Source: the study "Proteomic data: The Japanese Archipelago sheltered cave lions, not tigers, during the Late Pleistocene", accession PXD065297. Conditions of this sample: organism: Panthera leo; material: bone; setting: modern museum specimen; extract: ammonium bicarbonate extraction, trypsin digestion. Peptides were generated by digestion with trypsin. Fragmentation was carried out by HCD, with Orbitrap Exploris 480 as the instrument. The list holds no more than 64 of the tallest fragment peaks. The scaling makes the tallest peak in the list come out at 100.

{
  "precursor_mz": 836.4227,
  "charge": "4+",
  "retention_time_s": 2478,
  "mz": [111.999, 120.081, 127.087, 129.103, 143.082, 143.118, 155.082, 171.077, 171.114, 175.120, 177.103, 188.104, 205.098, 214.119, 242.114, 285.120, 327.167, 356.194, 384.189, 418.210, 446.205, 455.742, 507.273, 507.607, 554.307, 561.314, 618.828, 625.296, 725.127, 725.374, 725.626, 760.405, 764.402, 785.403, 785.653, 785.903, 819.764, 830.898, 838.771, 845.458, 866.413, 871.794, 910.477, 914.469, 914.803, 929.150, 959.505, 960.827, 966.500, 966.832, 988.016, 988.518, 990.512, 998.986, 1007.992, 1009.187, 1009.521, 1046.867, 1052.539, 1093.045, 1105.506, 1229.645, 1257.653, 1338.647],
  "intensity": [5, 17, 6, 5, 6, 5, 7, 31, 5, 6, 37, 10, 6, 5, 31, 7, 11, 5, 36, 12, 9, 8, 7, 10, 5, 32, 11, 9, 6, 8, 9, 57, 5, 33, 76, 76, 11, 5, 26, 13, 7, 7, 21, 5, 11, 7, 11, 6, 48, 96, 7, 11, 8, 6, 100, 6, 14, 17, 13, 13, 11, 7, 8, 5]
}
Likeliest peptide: GFP(ox)GAP(ox)GNVGPAGKEGPMGLP(ox)GIDGRP(ox)GPIGPAGAR, unlikely
Neutral mass: 3341.662 Da
Fragment assignments: 966.832 = y31(3+) M+1, 785.903 = y34(4+) M+2, 785.653 = y34(4+) M+1, 760.405 = y16(2+), 966.500 = y31(3+), 177.103 = a2, 384.189 = internal P(ox)GNV, 785.403 = y34(4+), 561.314 = y12(2+), 242.114 = internal P(ox)GA, 838.771 = y27(3+), 1046.867 = y34(3+), 120.081 = imm. F, 1009.521 = y33(3+) M+1, 1052.539 = y22(2+), 845.458 = y18(2+), 418.210 = a5, 618.828 = y13(2+), 988.518 = y21(2+) M+1, 959.505 = y20(2+), 819.764 = y26(3+), 507.607 = y16(3+) M+1, 446.205 = b5, 1257.653 = y27(2+), 871.794 = y28(3+), 285.120 = internal P(ox)GN, 507.273 = y16(3+), 988.016 = y21(2+), 205.098 = b2, 175.120 = y1, 1009.187 = y33(3+)